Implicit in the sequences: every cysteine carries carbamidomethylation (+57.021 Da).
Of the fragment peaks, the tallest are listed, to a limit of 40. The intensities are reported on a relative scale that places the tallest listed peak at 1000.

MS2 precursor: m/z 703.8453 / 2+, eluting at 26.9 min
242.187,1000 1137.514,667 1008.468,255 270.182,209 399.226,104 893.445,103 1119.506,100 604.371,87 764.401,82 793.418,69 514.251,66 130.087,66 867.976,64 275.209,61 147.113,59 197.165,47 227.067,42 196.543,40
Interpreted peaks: 147.113 (y1), 275.209 (y2), 604.371 (y5), 764.401 (y6), 893.445 (y7), 1008.468 (y8), 1137.514 (y9), 270.182 (b2), 399.226 (b3), 514.251 (b4), 130.087 (y1-NH3), 1119.506 (y9-H2O), 242.187 (a2)
What it could be:
1) K(fo)LEDECSELKK	more likely than not
2) (fo)-KLEDECSELKK	less likely
The site of the modification is ambiguous.

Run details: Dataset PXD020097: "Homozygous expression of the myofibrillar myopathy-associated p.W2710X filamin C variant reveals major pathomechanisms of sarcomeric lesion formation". The sample was taken from Mus musculus. Protease: trypsin. The peptides were measured on Q Exactive.